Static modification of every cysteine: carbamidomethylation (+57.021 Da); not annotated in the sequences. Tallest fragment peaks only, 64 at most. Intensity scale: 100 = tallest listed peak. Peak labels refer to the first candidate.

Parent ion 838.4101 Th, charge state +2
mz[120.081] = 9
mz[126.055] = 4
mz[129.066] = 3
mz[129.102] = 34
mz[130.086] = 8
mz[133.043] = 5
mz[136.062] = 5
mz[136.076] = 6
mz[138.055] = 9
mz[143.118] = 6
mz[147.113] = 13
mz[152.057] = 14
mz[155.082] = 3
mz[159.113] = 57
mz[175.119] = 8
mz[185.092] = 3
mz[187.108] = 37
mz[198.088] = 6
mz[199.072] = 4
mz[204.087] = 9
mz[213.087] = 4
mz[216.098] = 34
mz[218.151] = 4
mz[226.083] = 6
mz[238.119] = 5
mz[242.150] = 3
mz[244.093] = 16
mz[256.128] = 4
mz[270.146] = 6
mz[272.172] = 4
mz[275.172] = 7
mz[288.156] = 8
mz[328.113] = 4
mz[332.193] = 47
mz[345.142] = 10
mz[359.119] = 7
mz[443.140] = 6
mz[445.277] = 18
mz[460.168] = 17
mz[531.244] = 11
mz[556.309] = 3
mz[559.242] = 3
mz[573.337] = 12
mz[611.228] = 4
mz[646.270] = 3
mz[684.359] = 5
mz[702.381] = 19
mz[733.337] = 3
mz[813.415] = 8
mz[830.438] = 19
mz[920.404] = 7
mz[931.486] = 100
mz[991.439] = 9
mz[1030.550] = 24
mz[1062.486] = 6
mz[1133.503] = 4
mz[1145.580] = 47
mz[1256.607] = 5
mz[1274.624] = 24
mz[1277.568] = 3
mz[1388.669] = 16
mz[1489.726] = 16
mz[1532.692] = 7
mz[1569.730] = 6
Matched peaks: 147.11 is y1 +K | 218.15 is y2 +A | 275.17 is y3 +G | 332.19 is y4 +G | 445.28 is y5 +L | 573.34 is y6 +Q | 702.38 is y7 +E | 830.44 is y8 +Q | 931.49 is y9 +T | 1030.55 is y10 +V | 1145.58 is y11 +D | 1274.62 is y12 +E | 1388.67 is y13 +N | 1489.73 is y14 +T | 187.11 is b2 +SV | 288.16 is b3 +T | 531.24 is b5 +NE | 646.27 is b6 +D | 129.10 is y1-H2O | 130.09 is y1-NH3 | 556.31 is y6-NH3 | 813.42 is y8-NH3 | 1256.61 is y12-H2O | 270.15 is b3-H2O | 159.11 is a2 | 129.07 is int(GA) | 198.09 is int(TN-H2O) | 216.10 is int(TN) | 226.08 is int(NE-H2O) | 242.15 is int(QL) | 244.09 is int(NE) | 345.14 is int(TNE) | 359.12 is int(NED) | 460.17 is int(TNED)
Sequence: SVTNEDVTQEQLGGAK
Probability correct: 0.99
Molecular formula: C68H114N20O29 | Calculated mass: 1674.8061 Da | Share of listed intensity explained: 79% | Cleavages seen: 14 of 15 | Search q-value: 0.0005 | Protein match: Propionyl-CoA carboxylase beta chain, mitochondrial (Pccb, Q99MN9) | Protein positions: 235-250 | Taxon: Mus musculus | Measured neutral mass: 1674.806 Da | Stretches of unproven order: S1-V2

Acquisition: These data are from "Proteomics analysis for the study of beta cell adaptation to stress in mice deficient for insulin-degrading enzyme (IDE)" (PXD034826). The sample originates from Mus musculus. Recorded for this sample: strain: NOD; material: pancreatic islets. The digesting enzyme was trypsin. For these measurements the instrument was timsTOF. Multiply charged fragments may be listed at their singly charged m/z, since the data were charge-deconvoluted.